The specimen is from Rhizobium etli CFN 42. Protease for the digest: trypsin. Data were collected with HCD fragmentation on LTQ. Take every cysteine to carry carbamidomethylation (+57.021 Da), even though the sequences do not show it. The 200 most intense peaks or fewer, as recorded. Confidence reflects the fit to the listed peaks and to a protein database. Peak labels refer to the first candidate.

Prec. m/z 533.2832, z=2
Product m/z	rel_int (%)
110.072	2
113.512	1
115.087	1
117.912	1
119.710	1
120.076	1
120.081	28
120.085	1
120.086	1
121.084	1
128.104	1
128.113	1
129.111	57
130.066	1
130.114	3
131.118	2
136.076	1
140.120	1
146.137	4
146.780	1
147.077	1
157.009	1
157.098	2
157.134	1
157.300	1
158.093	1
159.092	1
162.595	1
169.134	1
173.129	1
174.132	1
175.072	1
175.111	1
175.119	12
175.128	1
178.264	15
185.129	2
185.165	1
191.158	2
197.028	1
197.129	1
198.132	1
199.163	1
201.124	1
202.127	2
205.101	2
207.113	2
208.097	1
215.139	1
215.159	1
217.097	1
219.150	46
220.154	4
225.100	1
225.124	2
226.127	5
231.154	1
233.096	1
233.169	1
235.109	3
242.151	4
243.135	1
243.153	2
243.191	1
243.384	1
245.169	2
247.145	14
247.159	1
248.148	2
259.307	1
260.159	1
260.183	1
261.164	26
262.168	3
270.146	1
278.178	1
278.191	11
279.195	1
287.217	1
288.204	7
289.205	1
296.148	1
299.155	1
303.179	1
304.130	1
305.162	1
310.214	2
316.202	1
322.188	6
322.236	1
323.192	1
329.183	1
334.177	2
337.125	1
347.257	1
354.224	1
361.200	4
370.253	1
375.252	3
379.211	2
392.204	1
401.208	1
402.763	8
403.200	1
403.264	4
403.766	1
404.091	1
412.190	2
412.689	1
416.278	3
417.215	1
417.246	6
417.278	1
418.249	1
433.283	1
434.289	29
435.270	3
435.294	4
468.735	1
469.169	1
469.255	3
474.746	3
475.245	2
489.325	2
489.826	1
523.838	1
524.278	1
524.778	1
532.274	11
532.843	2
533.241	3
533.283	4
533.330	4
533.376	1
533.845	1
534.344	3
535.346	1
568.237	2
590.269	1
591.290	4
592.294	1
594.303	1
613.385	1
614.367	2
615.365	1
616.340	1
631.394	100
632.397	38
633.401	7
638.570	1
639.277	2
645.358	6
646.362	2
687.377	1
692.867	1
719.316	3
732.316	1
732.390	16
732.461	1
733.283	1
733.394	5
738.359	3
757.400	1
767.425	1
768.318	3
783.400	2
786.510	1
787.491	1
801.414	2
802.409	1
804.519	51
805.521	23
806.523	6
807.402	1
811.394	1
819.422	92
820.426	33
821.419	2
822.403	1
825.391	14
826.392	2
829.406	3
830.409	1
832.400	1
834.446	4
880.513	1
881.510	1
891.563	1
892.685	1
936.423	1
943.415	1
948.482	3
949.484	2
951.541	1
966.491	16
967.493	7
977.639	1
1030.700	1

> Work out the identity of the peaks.
y1 +R 175.12; y2 +L 288.20; y3 +E 417.25; y5 +ID 645.36; y6 +S 732.39; y7 +S 819.42; y8 +F 966.49; b2 +VF 247.15; b3 +S 334.18; y1-NH3 158.09; y7-H2O 801.41; y7-H2O^2 401.21; y8-H2O 948.48; y8-H2O^2 474.75; b4-H2O 403.20; a2 219.15; prec-H2O^2 524.28; prec^2 533.28; imm F 120.08; imm F+i 121.08; a2+i 220.15; b2+i 248.15; y2+i 289.21; y3+i 418.25; y8-H2O^2+i 475.25; prec-H2O^2+i 524.78; y5+i 646.36; y6+i 733.39; y7+i 820.43; y8-H2O+i 949.48; y8+i 967.49

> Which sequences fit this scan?
#1 VFSSIDELR | 0.99

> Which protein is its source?
Pantothenate synthetase (panC, Q2JZU1), residues 3 to 11.

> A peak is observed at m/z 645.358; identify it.
Peak at m/z 645.358, assigned y5: the last 5 residues (IDELR), charge 1+.

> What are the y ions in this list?
y1, y2, y3, y5, y6, y7 and y8.